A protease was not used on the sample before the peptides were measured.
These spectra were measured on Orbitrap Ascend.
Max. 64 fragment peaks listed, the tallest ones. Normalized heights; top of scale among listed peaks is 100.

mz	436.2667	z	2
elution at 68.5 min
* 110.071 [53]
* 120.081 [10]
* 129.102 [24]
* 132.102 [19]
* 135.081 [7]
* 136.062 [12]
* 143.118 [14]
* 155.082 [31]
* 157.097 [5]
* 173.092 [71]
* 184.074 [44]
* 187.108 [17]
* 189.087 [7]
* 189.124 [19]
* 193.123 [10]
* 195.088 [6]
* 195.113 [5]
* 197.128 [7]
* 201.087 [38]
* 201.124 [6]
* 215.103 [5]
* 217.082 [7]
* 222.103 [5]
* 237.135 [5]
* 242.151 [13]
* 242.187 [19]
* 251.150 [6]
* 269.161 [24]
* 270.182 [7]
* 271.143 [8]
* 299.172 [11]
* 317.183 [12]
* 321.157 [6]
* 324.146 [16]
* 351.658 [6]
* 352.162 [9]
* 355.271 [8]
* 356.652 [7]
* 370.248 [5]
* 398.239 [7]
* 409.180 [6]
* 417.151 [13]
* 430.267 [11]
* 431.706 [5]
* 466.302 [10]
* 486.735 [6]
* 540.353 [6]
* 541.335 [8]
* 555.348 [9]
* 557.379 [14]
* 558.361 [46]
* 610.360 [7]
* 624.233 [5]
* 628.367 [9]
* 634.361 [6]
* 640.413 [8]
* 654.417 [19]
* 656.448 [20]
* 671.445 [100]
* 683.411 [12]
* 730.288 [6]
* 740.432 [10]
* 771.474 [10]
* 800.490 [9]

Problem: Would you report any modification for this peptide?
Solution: No, none to report.

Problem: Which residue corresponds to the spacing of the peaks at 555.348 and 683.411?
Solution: The gap comes to 128.063. The residue that fits is glutamine (Q), residue mass 128.059.

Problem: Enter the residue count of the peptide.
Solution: 8 residues.

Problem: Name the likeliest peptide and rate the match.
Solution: AEIKIQGL
Probability correct: 99%

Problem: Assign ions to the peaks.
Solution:
y1 132.102
a2 173.092
y2 189.124
b2 201.087
internal IQ 242.151
internal IK 242.187
y3-18 299.172
y3 317.183
internal IKI 355.271
internal KIQ 370.248
y4 430.267
y5-17 541.335
b5 555.348
y5 558.361
y6-17 654.417
y6 671.445
b6 683.411
b7 740.432
y7 800.490

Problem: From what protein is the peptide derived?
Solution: Intermembrane lipid transfer protein VPS13C (VPS13C, Q709C8), residues 1105 to 1112.

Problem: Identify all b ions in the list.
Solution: b2, b5, b6 and b7.